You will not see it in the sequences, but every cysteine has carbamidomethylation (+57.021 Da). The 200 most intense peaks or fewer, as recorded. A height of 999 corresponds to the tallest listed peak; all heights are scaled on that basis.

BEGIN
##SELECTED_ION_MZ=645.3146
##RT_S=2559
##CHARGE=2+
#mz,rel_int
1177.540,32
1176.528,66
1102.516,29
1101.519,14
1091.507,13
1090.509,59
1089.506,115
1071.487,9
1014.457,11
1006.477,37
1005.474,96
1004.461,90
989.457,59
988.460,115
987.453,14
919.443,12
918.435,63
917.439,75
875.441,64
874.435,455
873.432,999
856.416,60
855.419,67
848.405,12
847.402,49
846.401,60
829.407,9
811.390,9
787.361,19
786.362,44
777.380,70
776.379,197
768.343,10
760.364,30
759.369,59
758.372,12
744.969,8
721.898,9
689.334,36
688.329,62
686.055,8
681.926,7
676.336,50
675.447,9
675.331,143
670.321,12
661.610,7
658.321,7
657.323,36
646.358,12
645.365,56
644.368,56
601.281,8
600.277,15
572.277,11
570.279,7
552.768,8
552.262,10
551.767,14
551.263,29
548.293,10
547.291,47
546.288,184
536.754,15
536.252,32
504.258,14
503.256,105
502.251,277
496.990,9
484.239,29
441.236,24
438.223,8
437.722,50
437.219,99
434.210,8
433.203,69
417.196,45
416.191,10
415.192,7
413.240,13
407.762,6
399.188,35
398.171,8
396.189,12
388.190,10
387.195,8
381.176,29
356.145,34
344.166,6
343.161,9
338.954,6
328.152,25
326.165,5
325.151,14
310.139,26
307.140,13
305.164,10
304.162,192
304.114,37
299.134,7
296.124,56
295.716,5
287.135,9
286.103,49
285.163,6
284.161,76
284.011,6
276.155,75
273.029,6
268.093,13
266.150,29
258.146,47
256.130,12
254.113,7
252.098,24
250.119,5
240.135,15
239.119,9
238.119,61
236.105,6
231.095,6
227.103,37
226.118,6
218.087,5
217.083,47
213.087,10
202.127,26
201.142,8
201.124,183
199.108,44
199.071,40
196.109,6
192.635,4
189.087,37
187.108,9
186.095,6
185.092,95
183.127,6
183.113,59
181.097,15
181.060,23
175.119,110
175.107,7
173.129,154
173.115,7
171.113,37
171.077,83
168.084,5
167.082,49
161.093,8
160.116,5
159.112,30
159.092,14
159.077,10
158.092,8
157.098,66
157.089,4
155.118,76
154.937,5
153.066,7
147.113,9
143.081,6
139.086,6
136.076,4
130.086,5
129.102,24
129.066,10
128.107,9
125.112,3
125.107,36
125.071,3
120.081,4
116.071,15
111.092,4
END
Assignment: LSTDPTELEER
Confidence in the match: 99%
Lower-ranked matches: n/a
Modified residues: none
Calculated mass: 1288.6147 Da
Cleavages seen: 10 of 10
Species: Homo sapiens
Precursor neutral mass: 1288.615 Da
Stretches of unproven order: none
Matched peaks: 873.432 = y7; 874.435 = y7 isotope; 776.379 = y6; 304.162 = y2; 546.288 = y4; 201.124 = b2; 173.129 = a2; 675.331 = y5; 988.460 = y8; 1089.506 = y9; 175.119 = y1; 437.219 = y7(2+); 185.092 = int DP-CO; 171.077 = int ST-H2O; 284.161 = b3-H2O; 777.380 = y6 isotope; 433.203 = y3; 855.419 = y7-H2O; 1176.528 = y10; 875.441 = y7 2nd isotope; 856.416 = y7-H2O isotope; 989.457 = y8 isotope; 183.113 = b2-H2O; 1090.509 = y9 isotope; 676.336 = y5 isotope; 437.722 = y7(2+) isotope; 286.103 = int STD-H2O; 217.083 = int TD; 547.291 = y4 isotope; 417.196 = b4; 199.108 = int PT; 199.071 = int TD-H2O; 189.087 = int ST; 304.114 = int STD; 171.113 = int PT-CO; 657.323 = y5-H2O; 399.188 = b4-H2O; 1177.540 = y10 isotope; 536.252 = y9-H2O(2+); 310.139 = int PTE-H2O; 202.127 = b2 isotope; 328.152 = int PTE; 441.236 = int PTEL; 181.097 = int PT-H2O; 536.754 = y9-H2O(2+) isotope; 1091.507 = y9 2nd isotope; 758.372 = y6-H2O; 305.164 = y2 isotope; 548.293 = y4 2nd isotope; 213.087 = int DP; 287.135 = y2-NH3; 1071.487 = y9-H2O; 438.223 = y7(2+) 2nd isotope; 158.092 = y1-NH3; 434.210 = y3 isotope; 161.093 = int ST-CO; 570.279 = int PTELE; 658.321 = y5-H2O isotope; 415.192 = y3-H2O; 285.163 = b3-H2O isotope; 186.095 = int DP-CO isotope; 218.087 = int TD isotope

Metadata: Sample organism: Homo sapiens. Fragmented using HCD.